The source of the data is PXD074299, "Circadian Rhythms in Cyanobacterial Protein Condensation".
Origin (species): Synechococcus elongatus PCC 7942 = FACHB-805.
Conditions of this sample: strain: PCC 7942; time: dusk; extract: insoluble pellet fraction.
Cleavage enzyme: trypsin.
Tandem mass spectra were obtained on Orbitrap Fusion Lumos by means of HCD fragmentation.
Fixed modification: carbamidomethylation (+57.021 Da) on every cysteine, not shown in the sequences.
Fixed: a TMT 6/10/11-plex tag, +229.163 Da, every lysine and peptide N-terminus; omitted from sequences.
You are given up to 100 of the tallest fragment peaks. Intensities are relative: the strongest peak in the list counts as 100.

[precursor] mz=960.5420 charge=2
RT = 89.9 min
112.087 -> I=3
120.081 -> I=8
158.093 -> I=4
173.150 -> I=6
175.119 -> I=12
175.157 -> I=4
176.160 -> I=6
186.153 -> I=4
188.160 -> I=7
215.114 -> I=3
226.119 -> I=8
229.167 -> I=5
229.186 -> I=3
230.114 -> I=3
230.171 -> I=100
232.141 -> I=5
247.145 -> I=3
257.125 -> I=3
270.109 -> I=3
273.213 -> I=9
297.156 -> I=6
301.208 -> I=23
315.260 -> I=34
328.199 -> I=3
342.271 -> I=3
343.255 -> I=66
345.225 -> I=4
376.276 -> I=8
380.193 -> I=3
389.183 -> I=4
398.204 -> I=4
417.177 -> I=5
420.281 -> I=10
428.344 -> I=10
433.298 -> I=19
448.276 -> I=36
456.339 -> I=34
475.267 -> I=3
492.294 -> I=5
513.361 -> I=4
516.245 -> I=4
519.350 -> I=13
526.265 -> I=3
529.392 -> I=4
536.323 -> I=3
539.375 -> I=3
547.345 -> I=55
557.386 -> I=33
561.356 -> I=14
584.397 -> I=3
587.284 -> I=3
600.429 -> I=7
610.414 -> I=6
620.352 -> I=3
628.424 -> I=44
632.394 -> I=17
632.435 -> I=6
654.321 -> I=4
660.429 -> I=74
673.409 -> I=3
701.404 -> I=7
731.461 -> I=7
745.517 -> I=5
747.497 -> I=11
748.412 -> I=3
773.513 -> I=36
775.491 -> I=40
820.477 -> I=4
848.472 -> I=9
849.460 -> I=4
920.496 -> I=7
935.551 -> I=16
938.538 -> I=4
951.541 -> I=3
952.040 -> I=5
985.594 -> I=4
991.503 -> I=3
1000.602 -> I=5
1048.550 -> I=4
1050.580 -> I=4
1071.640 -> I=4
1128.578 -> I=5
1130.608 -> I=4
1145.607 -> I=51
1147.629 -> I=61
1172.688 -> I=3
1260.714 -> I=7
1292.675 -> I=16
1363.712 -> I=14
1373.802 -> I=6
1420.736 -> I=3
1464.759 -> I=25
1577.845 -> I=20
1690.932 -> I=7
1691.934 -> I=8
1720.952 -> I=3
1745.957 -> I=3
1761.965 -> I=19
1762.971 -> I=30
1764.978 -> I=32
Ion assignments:
112.087	imm R-NH3
120.081	imm F
158.093	y1-NH3
175.119	y1
215.114	y2-NH3
230.171	cleaved tag
232.141	y2
297.156	PQA internal
315.260	a1
328.199	y3-NH3
343.255	b1
345.225	y3
398.204	PQAT internal
428.344	a2
456.339	b2
475.267	y4-NH3
492.294	y4
526.265	PQATQ internal
529.392	a3
539.375	b3-H2O
557.386	b3
600.429	a4
610.414	b4-H2O
620.352	y5
628.424	b4
654.321	PQATQQ internal
747.497	a5
748.412	y6
775.491	b5
849.460	y7
920.496	y8
951.541	p-H2O²⁺
952.040	p-NH3²⁺
1000.602	b7
1048.550	y9
1071.640	b8
1128.578	y10-NH3
1145.607	y10
1172.688	b9
1292.675	y11
1363.712	y12
1464.759	y13
1577.845	y14
Peptide call: LLTAFPQATQQFLGR
Posterior probability: 90%
Calculated mass: 1919.0832 Da; Intensity explained: 49%; Protein: Uncharacterized protein (Synpcc7942_2516, Q31K73); Location: 25-39; Observed mass: 1919.069 Da